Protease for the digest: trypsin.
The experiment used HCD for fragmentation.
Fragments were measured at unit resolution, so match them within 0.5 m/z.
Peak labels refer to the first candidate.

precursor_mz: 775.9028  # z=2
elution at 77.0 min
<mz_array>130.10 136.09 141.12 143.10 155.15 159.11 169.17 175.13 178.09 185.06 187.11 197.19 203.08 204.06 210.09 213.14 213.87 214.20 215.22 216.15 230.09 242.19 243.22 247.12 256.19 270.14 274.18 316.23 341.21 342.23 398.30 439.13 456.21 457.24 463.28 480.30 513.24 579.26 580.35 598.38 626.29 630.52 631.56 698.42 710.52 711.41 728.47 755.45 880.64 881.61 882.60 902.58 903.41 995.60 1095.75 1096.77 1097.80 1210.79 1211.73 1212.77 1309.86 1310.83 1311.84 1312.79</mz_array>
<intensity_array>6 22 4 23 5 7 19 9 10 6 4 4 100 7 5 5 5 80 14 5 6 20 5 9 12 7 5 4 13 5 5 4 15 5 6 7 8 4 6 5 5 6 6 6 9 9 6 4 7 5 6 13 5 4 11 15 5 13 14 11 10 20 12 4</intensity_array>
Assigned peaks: 175.13 y1 +R; 480.30 y4 +FGT; 579.26 y5 +V; 710.52 y6 +M; 880.64 y8 +GI; 1095.75 y10 +TN; 1210.79 y11 +D; 1309.86 y12 +V; 242.19 b2 +[+57.0215]-AI; 341.21 b3 +V; 456.21 b4 +D; 728.47 b7 +TNG; 316.23 y3-17; 463.28 y4-17; 711.41 b7-17; 214.20 a2; 457.24 b4 13C
Proposed sequence: [+57.0215]-AIVDTNGIMVFGTR [likely, 70%]
Precursor neutral mass: 1549.791 Da